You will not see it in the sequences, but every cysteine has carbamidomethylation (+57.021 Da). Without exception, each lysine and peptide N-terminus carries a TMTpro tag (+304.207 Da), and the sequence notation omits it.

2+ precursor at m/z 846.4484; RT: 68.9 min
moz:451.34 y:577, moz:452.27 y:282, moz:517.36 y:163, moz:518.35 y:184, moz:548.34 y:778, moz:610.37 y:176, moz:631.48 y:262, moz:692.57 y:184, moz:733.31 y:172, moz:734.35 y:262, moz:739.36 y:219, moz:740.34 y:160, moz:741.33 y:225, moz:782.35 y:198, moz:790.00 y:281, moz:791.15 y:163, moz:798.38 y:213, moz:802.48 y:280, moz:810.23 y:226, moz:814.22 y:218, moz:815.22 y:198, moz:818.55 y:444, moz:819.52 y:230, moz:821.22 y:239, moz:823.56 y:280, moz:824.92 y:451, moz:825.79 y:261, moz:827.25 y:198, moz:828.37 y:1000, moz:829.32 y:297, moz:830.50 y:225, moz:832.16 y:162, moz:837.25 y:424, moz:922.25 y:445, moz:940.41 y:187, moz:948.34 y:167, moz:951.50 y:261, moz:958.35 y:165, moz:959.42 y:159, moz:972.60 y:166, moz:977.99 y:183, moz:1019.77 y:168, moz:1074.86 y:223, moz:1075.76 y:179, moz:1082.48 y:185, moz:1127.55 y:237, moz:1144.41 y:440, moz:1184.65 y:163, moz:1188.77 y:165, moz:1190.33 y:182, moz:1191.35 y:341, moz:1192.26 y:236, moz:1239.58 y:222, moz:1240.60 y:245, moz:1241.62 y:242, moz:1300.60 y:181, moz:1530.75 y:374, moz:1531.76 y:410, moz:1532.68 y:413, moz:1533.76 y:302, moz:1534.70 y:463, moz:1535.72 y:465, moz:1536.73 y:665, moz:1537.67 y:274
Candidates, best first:
  SFAMGCWPK (confidence 0.99)
PTMs: only the fixed ones; Monoisotopic mass: 1690.8821 Da; Share of listed intensity explained: 22%; Protein: ERI1 exoribonuclease 3 (ERI3, O43414); Protein positions: 280-288; Protein's organism: Homo sapiens; Observed mass: 1690.882 Da; Specificity: one end was not made by the enzyme; Stretches of unproven order: F2-A3
Peak assignments:
  451.34 y1
  548.34 y2
  610.37 b3
  734.35 y3
  741.33 b4
  798.38 b5
  837.25 precursor-H2O++
  940.41 b6-H2O
  951.50 y5
  958.35 b6
  1082.48 y6
  1144.41 b7
  1300.60 y8

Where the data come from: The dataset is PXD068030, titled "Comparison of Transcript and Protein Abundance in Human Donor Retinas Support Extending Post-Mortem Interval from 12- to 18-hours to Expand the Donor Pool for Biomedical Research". Sample species: Homo sapiens. Sample details: material: retina (macular punch inferior to fovea); mixed in multiplex: post-mortem interval 12 h and 18 h, 7 donors; fraction: high pH fraction 35% acetonitrile. Proteolytic enzyme: trypsin. Measured on Orbitrap Eclipse (CID). MS2 resolution: low (0.5 m/z tolerance).